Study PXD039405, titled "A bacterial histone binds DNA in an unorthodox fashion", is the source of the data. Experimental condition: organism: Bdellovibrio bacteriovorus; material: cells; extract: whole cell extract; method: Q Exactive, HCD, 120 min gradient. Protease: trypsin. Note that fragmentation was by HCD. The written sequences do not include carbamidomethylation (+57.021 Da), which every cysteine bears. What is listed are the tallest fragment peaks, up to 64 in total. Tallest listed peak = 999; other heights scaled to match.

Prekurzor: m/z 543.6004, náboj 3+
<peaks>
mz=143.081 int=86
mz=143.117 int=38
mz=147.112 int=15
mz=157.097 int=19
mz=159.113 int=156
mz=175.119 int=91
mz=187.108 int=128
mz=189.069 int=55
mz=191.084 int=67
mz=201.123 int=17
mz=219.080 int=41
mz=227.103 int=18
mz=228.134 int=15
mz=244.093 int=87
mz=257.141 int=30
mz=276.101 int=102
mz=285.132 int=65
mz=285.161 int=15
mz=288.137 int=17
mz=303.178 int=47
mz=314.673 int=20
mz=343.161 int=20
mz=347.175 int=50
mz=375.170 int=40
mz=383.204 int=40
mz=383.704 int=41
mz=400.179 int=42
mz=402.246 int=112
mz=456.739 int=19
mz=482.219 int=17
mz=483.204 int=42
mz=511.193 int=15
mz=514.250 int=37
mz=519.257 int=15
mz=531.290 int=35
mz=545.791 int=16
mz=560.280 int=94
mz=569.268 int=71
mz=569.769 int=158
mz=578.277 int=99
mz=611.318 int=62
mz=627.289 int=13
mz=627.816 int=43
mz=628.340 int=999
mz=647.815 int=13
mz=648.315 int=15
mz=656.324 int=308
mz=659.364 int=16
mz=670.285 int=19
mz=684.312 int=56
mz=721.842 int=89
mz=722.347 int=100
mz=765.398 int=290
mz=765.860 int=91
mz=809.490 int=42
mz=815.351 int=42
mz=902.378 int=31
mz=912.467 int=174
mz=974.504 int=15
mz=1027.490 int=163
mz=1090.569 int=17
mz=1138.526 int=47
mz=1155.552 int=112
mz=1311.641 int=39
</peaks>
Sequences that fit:
  VSMGVQDFHPEVQR	99%
Molecular formula: C70H109N21O22S
Matched intensity: 85%
Precursor neutral mass: 1627.779 Da
Order not shown by the fragments: V1-S2
Ions assigned: [(628.340, "y5"), (656.324, "y11++"), (765.398, "y6"), (912.467, "y7"), (1027.490, "y8"), (569.769, "y9-NH3++"), (159.113, "a2"), (187.108, "b2"), (1155.552, "y9"), (402.246, "y3"), (276.101, "SMG internal"), (722.347, "y12++ iso1"), (578.277, "y9++"), (175.119, "y1"), (721.842, "y12++"), (244.093, "QD internal"), (569.268, "y9-H2O++"), (191.084, "SM-CO internal"), (285.132, "FH internal"), (611.318, "y5-NH3"), (189.069, "MG internal"), (347.175, "a4"), (1138.526, "y9-NH3"), (303.178, "y2"), (627.816, "y10++"), (400.179, "GVQD internal"), (219.080, "SM internal"), (383.204, "y6++"), (375.170, "b4"), (1311.641, "y11"), (514.250, "y8++"), (531.290, "y4"), (257.141, "y4-H2O++"), (314.673, "y5++"), (343.161, "VQD internal"), (456.739, "y7++"), (157.097, "GV internal"), (227.103, "PE internal"), (288.137, "MGV internal"), (228.134, "VQ internal"), (648.315, "y11-NH3++ iso1"), (647.815, "y11-NH3++")]